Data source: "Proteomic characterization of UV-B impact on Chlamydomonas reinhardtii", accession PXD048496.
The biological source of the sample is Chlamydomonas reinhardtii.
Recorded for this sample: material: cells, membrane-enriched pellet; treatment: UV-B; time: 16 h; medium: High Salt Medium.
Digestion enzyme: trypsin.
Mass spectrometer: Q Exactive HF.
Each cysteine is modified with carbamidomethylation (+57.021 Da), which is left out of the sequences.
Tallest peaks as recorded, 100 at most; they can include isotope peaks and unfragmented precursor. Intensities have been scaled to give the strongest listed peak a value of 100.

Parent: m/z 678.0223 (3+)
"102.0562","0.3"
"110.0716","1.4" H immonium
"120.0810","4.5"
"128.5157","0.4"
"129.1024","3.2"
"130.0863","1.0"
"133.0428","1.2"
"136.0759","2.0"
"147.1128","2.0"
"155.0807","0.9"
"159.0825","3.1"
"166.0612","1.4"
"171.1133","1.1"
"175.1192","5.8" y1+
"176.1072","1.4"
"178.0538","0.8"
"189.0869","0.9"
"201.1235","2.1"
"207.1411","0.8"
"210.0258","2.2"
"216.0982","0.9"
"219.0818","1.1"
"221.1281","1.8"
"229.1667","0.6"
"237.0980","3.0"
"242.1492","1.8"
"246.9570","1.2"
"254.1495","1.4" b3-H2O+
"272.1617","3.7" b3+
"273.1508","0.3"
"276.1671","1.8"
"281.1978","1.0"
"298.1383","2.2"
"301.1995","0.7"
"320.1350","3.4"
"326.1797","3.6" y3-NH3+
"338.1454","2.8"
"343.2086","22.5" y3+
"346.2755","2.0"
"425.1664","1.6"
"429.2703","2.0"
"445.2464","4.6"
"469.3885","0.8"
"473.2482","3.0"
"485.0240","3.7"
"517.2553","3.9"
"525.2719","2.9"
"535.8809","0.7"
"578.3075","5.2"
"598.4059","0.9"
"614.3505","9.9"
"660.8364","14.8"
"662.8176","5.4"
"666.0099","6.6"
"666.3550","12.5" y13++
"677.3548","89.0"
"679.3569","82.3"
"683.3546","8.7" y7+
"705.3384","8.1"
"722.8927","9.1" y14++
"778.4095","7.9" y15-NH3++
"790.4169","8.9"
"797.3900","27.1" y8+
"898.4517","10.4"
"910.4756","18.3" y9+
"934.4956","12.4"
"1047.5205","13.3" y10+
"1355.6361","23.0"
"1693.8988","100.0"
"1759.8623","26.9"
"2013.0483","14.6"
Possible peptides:
#1 TGITSQLQGVHLNGPADPAR | 90%
Error: -2.3 ppm
Intensity explained: 21%
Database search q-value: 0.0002
Protein: cysteine desulfurase (CHLRE_02g146250v5, A0A2K3E3W0)
Residues: 336-355
Species: Chlamydomonas reinhardtii
Neutral mass: 2031.045 Da